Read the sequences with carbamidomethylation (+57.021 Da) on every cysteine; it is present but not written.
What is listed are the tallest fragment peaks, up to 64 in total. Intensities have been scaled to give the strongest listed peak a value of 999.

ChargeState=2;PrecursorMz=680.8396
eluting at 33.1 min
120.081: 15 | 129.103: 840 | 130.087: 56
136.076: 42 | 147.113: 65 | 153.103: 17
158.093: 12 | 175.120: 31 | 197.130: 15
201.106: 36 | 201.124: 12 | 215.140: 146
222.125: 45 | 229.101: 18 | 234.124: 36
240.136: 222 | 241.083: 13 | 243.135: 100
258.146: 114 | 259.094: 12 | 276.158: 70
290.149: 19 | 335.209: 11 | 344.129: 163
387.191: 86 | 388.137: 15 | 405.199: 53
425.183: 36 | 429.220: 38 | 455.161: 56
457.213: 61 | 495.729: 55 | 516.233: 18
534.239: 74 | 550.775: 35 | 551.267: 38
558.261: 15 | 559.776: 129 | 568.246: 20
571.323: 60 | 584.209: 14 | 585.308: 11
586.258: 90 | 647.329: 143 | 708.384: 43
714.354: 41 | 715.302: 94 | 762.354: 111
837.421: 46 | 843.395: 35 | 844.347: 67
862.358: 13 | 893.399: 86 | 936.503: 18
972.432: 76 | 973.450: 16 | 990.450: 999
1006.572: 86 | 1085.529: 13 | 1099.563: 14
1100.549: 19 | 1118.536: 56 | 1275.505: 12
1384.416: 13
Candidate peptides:
1) LEKPMDLEEEK (confidence 99%)
Molecular formula: C58H97N13O22S
Calculated mass: 1359.6592 Da
Matched intensity: 78%
Bond coverage: 9 of 10
Protein match: Calmegin (CLGN, O14967)
Residues: 530-540
Residues the ladder does not order: L1-E2
Interpreted peaks: y1 = 147.113, y2 = 276.158, y3 = 405.199, y4 = 534.239, y5 = 647.329, y6 = 762.354, y7 = 893.399, y8 = 990.450, y8²⁺ = 495.729, y9 = 1118.536, y9²⁺ = 559.776, b2 = 243.135, b6 = 714.354, b9 = 1085.529, y1-H2O = 129.103, y1-NH3 = 130.087, y2-H2O = 258.146, y3-H2O = 387.191, y4-H2O = 516.233, y8-H2O = 972.432, y9-H2O²⁺ = 550.775, y9-NH3²⁺ = 551.267, a2 = 215.140, PM-CO internal = 201.106, PM internal = 229.101, EE-H2O internal = 241.083, EE internal = 259.094, PMD internal = 344.129, EEE internal = 388.137, PMDL internal = 457.213, PMDLE internal = 586.258, PMDLEE internal = 715.302

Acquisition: The sample derives from Homo sapiens. Precursor fragmentation: HCD.